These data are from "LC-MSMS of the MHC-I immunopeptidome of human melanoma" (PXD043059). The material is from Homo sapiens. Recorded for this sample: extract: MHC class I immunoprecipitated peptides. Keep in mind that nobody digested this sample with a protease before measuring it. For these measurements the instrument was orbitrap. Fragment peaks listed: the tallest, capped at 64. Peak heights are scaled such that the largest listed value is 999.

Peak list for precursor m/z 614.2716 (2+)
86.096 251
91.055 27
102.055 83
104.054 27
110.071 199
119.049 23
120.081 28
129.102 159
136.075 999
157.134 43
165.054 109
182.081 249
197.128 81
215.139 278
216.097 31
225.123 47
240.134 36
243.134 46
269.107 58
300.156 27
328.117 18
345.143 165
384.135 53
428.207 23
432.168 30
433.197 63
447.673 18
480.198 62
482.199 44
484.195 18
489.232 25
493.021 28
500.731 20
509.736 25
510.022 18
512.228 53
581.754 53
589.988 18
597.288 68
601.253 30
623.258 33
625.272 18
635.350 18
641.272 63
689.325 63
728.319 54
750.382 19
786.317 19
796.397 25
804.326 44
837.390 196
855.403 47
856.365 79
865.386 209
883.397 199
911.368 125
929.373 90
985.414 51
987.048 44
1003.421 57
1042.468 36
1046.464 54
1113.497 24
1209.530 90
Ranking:
1. ELEKDMHYY - 0.98
Mods: none
Error: +0.7 ppm
Share of listed intensity explained: 65%
Cleavages seen: 5 of 8
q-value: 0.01
Order not shown by the fragments: E1-L2, K4-M6
Peak annotations: y1+ +Y (182.081); y2+ +Y (345.143); y3+ +H (482.199); y6+ +KDM (856.365); y7+ +E (985.414); b2+ +EL (243.134); b7+ (883.397); b8+ +Y (1046.464); y7-H2O++ (484.195); b2-H2O+ (225.123); b5-H2O+ (597.288); b6-H2O+ (728.319); b7-H2O+ (865.386); b7-H2O++ (433.197); a1+ (102.055); a2+ (215.139); a7+ (855.403); internal-MH (269.107); internal-DMH (384.135); internal-MHY (432.168); internal-KDMH (512.228); L/I immonium (86.096); M immonium (104.054); H immonium (110.071); Y immonium (136.075)